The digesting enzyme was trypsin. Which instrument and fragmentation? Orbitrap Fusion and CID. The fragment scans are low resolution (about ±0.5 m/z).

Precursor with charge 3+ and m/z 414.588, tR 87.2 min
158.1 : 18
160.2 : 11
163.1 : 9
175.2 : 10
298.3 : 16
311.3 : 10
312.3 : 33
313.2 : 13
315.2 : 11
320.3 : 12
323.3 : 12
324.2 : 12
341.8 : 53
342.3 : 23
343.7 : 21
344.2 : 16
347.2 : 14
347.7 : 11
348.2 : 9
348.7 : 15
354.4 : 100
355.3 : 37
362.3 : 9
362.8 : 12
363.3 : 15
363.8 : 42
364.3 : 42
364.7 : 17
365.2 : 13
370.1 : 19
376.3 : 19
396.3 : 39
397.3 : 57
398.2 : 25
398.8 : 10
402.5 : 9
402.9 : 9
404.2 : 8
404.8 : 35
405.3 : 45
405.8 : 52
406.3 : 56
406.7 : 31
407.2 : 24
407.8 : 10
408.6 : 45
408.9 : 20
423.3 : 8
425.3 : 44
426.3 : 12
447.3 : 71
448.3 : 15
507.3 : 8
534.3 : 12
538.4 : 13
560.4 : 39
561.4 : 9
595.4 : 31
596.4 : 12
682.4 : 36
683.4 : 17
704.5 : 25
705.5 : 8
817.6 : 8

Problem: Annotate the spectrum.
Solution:
447.3,b2
341.8,y6++
425.3,y3
560.4,b3
682.4,y6
312.3,y2
595.4,y5
704.5,b5
408.9,precursor-H2O+++
376.3,b1
158.1,y1-NH3
683.4,y6 isotope
298.3,y5++
448.3,b2 isotope
538.4,y4
534.3,b8++
596.4,y5 isotope
426.3,y3 isotope
175.2,y1
561.4,b3 isotope
705.5,b5 isotope
817.6,b6

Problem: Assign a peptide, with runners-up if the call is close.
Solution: (+304.21)-AALSGLLHR (99%)

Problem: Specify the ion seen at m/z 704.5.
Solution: m/z 704.5 is due to b5, that is, the first 5 residues (AALSG), charge 1+.

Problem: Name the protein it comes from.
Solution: Trifunctional enzyme subunit beta, mitochondrial (Hadhb, Q99JY0), residues 83 to 91.